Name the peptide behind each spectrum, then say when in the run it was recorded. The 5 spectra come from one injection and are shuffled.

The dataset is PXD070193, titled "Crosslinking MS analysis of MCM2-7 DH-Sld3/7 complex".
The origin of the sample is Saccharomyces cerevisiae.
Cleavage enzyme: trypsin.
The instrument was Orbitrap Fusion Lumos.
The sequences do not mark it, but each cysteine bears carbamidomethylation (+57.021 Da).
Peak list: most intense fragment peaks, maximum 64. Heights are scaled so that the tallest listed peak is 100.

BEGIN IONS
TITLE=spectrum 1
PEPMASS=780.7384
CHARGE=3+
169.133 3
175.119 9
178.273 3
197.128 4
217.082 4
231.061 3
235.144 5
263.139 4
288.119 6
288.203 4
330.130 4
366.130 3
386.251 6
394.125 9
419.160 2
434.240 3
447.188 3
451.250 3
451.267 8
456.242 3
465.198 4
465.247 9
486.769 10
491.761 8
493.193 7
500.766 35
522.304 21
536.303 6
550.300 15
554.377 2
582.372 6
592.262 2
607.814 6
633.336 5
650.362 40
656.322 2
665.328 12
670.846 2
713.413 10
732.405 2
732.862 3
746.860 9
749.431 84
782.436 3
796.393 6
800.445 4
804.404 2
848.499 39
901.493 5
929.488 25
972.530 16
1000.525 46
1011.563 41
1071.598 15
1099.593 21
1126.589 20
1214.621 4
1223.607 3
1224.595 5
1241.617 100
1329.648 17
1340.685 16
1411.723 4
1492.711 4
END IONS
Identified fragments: 175.12: y1, 288.20: y2, 451.27: y3, 522.30: y4, 650.36: y5, 749.43: y6, 848.50: y7, 1011.56: y8, 1126.59: y9, 1241.62: y10, 1340.69: y11, 670.85: y11^2+, 1411.72: y12, 386.25: b3, 582.37: b5, 713.41: b6, 800.45: b7, 929.49: b8, 465.25: b8^2+, 1000.53: b9, 500.77: b9^2+, 1099.59: b10, 550.30: b10^2+, 1214.62: b11, 607.81: b11^2+, 1329.65: b12, 665.33: b12^2+, 1492.71: b13, 746.86: b13^2+, 796.39: b14^2+, 434.24: y3-NH3, 633.34: y5-NH3, 732.41: y6-NH3, 1223.61: y10-H2O, 1224.60: y10-NH3, 782.44: b7-H2O, 456.24: b8-H2O^2+, 491.76: b9-H2O^2+, 656.32: b12-H2O^2+, 554.38: a5, 901.49: a8, 972.53: a9, 1071.60: a10, 169.13: int. PV-CO, 197.13: int. PV, 217.08: int. SE, 231.06: int. N[Deamidated]D, 235.14: int. YV-CO, 263.14: int. YV, 288.12: int. SEA, 330.13: int. VN[Deamidated]D, 394.13: int. N[Deamidated]DY, 419.16: int. MSEA, 447.19: int. VMSE, 493.19: int. VN[Deamidated]DY
Matches:
1. TKRPVMSEAVN[Deamidated]DYVVQAYIR | very high
RT (min): 48.7

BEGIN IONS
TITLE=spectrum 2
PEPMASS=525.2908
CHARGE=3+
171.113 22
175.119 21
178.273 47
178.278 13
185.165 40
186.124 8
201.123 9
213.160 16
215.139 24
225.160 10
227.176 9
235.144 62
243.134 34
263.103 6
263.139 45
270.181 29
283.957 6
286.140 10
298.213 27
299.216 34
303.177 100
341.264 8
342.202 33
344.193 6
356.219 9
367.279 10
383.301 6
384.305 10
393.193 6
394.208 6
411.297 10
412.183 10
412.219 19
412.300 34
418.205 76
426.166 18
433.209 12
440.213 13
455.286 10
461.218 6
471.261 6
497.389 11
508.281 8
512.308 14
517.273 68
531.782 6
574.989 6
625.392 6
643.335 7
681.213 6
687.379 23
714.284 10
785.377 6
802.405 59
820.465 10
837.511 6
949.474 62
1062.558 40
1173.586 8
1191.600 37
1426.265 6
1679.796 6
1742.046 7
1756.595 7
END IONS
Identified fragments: 175.12: y1, 303.18: y2, 418.21: y3, 517.27: y4, 687.38: y5, 344.19: y5^2+, 802.41: y6, 949.47: y7, 1062.56: y8, 531.78: y8^2+, 1191.60: y9, 171.11: b2, 270.18: b3, 512.31: b5, 625.39: b6, 785.38: y6-NH3, 393.19: y6-NH3^2+, 1173.59: y9-H2O, 185.17: int. IV-CO, 213.16: int. IV, 215.14: int. IE-CO, 243.13: int. IE, 263.10: int. FD, 286.14: int. DK[Acetyl], 342.20: int. VIE, 356.22: int. IEL, 433.21: int. FDK[Acetyl], 455.29: int. IVIE
Matches:
1. GIVIELFDK[Acetyl]VDQR | high
RT (min): 96.0

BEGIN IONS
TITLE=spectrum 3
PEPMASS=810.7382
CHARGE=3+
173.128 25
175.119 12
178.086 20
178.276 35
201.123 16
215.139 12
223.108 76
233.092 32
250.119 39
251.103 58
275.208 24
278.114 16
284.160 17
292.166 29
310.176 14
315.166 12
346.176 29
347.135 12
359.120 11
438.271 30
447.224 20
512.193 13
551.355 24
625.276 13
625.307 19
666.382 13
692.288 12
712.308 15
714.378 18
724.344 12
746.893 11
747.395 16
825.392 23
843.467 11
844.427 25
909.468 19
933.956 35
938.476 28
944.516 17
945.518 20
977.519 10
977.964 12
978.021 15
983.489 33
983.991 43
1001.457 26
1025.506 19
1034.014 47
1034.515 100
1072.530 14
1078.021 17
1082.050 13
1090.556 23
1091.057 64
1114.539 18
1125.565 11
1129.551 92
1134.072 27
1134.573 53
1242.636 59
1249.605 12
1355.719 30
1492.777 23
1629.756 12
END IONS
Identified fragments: 275.21: y2, 438.27: y3, 551.36: y4, 666.38: y5, 909.47: y7, 1072.53: y8, 1129.55: y9, 1242.64: y10, 1355.72: y11, 1492.78: y12, 746.89: y12^2+, 933.96: y15^2+, 983.49: y16^2+, 1034.01: y17^2+, 1090.56: y18^2+, 1134.07: y19^2+, 251.10: b2, 1025.51: y17-NH3^2+, 1082.05: y18-NH3^2+, 1125.57: y19-NH3^2+, 233.09: b2-H2O, 346.18: b3-H2O, 447.22: b4-H2O, 223.11: a2, 173.13: int. SL-CO, 201.12: int. SL, 215.14: int. LT, 250.12: int. YN-CO, 278.11: int. YN, 292.17: int. YK, 315.17: int. TVN, 359.12: int. NED, 512.19: int. NMEH, 747.40: y12^2+ M+1, 983.99: y16^2+ M+1, 1034.52: y17^2+ M+1, 1134.57: y19^2+ M+1
Matches:
1. YSLTVNMEHLIGYNEDIYKK | very high
RT (min): 67.8

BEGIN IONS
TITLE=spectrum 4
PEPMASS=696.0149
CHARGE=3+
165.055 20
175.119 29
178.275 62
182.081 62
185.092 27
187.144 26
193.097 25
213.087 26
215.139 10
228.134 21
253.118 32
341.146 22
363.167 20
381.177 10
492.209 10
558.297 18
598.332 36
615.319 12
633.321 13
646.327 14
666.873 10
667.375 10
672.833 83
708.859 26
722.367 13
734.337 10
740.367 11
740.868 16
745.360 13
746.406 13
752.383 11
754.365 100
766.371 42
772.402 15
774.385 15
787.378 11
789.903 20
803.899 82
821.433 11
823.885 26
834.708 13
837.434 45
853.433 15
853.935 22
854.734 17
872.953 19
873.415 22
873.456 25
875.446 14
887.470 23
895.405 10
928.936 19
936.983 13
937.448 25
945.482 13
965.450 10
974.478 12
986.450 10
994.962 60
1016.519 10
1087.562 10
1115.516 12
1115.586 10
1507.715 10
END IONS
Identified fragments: 182.08: y1, 253.12: y2, 381.18: y3, 945.48: b8, 1016.52: b9, 1115.59: b10, 558.30: b10^2+, 615.32: b11^2+, 672.83: b12^2+, 1507.72: b13, 754.37: b13^2+, 803.90: b14^2+, 853.43: b15^2+, 363.17: y3-H2O, 745.36: b13-H2O^2+, 492.21: int. VNDY, 853.94: b15^2+ M+1
Matches:
1. TKRPVM[Oxidation]SEAVNDYVVQAY | high
RT (min): 43.4

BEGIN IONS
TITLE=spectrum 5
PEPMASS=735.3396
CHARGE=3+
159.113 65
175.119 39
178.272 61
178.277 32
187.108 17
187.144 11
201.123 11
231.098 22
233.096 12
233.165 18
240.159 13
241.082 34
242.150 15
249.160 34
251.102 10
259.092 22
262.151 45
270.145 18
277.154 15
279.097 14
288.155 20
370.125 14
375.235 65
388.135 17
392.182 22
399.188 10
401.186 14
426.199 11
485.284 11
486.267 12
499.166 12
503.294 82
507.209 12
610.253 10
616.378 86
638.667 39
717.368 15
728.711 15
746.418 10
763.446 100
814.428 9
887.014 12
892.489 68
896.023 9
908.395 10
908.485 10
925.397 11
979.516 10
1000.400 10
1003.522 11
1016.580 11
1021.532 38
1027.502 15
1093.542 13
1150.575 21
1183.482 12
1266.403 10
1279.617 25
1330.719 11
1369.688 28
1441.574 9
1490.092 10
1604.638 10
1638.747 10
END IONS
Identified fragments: 175.12: y1, 262.15: y2, 375.24: y3, 503.29: y4, 616.38: y5, 763.45: y6, 892.49: y7, 1021.53: y8, 1150.58: y9, 1279.62: y10, 1638.75: y13, 187.11: b2, 288.16: b3, 925.40: b8, 1183.48: b10, 1441.57: b12, 485.28: y4-H2O, 486.27: y4-NH3, 746.42: y6-NH3, 1003.52: y8-H2O, 270.15: b3-H2O, 401.19: b4-H2O, 159.11: a2, 201.12: int. VT, 231.10: int. TE, 233.10: int. TM, 241.08: int. EE-H2O, 242.15: int. LQ, 259.09: int. EE, 370.13: int. EEE-H2O, 388.14: int. EEE, 507.21: int. FTEE
Matches:
1. SVTMFTEEEEEEFLQLSR | very high
RT (min): 96.0